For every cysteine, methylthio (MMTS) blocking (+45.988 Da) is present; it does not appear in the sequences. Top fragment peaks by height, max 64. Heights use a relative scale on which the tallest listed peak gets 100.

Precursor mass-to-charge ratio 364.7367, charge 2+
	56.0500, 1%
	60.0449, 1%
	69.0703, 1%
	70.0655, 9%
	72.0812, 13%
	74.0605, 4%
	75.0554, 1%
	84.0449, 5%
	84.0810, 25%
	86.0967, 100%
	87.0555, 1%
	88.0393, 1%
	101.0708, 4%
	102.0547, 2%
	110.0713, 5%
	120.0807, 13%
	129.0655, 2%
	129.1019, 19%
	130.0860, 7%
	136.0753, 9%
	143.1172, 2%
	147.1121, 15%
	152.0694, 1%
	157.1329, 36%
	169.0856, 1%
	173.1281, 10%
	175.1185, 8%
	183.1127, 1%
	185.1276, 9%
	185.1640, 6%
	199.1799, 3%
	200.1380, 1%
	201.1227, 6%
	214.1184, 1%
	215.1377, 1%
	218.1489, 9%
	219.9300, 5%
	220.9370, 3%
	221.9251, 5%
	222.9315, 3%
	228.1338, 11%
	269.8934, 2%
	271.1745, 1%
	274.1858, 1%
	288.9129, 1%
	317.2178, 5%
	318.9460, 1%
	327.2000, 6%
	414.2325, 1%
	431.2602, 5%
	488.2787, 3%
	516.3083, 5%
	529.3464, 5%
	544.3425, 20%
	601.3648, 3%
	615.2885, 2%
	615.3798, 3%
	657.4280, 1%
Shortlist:
  ALLNVAK | almost certain
Bond coverage: 6 of 6
Species: Saccharomyces cerevisiae
Precursor neutral mass: 727.459 Da
Order taken from the database: none
Ion assignments:
Imm-L/I 86.0967
a2 157.1329
Imm-K-17 84.0810
y5 544.3425
y1-18 129.1019
y1 147.1121
Imm-V 72.0812
internal LN 228.1338
y2 218.1489
b2 185.1276
y1-17 130.0860
internal LNV 327.2000
y2-17 201.1227
y4 431.2602
y3 317.2178
y2-18 200.1380
y4-17 414.2325
internal NV 214.1184
y6 657.4280
Imm-N 87.0555

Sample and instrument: Sample: Saccharomyces cerevisiae. The sample: material: whole cell lysate, affinity pulldown eluate; medium: YPD; time: mid-exponential phase. Peptides were generated by digestion with trypsin. Instrument for these spectra: Q Exactive.